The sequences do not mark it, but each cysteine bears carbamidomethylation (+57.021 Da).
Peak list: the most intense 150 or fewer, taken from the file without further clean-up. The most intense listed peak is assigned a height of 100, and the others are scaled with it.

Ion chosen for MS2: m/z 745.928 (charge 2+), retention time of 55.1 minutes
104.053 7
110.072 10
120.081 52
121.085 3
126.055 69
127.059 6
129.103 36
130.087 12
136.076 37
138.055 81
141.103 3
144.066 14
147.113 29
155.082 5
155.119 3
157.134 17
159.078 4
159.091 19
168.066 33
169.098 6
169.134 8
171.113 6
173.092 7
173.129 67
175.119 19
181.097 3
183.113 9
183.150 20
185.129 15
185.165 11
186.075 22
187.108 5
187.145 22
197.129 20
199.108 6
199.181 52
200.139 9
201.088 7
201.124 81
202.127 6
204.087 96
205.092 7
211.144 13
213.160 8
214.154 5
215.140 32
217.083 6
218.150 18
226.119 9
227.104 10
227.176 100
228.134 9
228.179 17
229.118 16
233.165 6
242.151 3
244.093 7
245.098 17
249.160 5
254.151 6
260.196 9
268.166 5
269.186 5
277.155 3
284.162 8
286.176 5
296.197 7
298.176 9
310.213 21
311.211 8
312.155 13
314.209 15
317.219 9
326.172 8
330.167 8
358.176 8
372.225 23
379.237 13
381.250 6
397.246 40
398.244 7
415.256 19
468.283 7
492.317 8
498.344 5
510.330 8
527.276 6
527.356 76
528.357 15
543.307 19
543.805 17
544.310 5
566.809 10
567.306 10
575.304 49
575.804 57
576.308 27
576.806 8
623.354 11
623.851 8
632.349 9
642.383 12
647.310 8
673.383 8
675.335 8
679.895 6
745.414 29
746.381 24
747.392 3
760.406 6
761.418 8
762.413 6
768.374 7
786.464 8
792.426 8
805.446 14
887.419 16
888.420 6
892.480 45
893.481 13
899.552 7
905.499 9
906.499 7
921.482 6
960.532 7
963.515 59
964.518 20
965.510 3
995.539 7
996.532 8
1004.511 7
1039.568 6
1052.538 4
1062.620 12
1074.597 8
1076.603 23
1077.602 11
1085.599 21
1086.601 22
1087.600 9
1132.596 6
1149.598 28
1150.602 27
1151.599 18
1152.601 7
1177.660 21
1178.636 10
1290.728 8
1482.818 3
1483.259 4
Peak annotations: 147.113 y1, 218.150 y2, 317.219 y3, 527.356 y5, 642.383 y6, 805.446 y7, 892.480 y8, 963.515 y9, 1076.603 y10, 1290.728 y12, 201.124 b2, 314.209 b3, 415.256 b4, 129.103 y1-H2O, 130.087 y1-NH3, 200.139 y2-H2O, 183.113 b2-H2O, 296.197 b3-H2O, 397.246 b4-H2O, 510.330 b5-H2O, 173.129 a2, 268.166 int. TLA-H2O, 286.176 int. TLA, 310.213 int. PLV, 326.172 int. DPL, 381.250 int. PLVA, 136.076 imm Y, 202.127 b2 M+1, 528.357 y5 M+1, 893.481 y8 M+1, 964.518 y9 M+1, 1077.602 y10 M+1
Candidate sequences:
* SILTLASYDPLVAK: firm, 99%
Mods: none; Share of listed intensity explained: 30%; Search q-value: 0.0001; Neutral mass: 1489.841 Da

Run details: The digest was prepared with trypsin.